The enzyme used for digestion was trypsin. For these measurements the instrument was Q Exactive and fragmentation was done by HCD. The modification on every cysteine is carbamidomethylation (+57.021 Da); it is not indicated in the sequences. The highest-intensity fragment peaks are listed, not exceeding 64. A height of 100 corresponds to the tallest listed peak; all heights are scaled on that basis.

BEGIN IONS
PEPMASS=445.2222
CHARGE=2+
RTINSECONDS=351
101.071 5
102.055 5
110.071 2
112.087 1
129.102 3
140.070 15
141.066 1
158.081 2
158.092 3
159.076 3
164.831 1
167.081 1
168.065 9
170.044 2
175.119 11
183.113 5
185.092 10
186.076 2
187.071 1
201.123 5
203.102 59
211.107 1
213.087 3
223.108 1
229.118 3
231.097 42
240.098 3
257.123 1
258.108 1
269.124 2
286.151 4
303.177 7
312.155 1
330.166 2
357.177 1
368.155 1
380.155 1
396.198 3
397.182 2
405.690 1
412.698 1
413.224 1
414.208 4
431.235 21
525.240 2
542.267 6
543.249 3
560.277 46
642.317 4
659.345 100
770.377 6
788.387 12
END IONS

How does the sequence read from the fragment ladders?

The precursor sits at m/z 445.2222 with charge 2+, so the neutral mass is 888.430 Da.

For the y series, read from the C-terminus and start from water plus a proton (19.018):
y1 175.119: +156.101 = R
y2 303.177: +128.058 = Q
y3 431.235: +128.058 = Q
y4 560.277: +129.042 = E
y5 659.345: +99.068 = V
y6 788.387: +129.042 = E
How far from the last y ion to MH+? 101.05 = T

From the N-terminus, the b series, with one proton (1.007) as its origin:
b2 231.097: +230.090 = tentatively E + T, or M + V, order unknown
b3 330.166: +99.069 = V

Matched to TEVEQQR, 888.430 Da calc.

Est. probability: 0.99
Peak annotations: Q immonium (101.071) | E immonium (102.055) | R-NH3 immonium (112.087) | y1-NH3 (158.092) | y1 (175.119) | EV-CO internal (201.123) | a2 (203.102) | EV-H2O internal (211.107) | b2-H2O (213.087) | EV internal (229.118) | b2 (231.097) | EQ-H2O internal (240.098) | QQ internal (257.123) | EQ internal (258.108) | y2-NH3 (286.151) | y2 (303.177) | b3-H2O (312.155) | b3 (330.166) | VEQ internal (357.177) | y3-H2O (413.224) | y3-NH3 (414.208) | y3 (431.235) | y4-H2O (542.267) | y4-NH3 (543.249) | y4 (560.277) | y5-NH3 (642.317) | y5 (659.345) | y6-H2O (770.377) | y6 (788.387)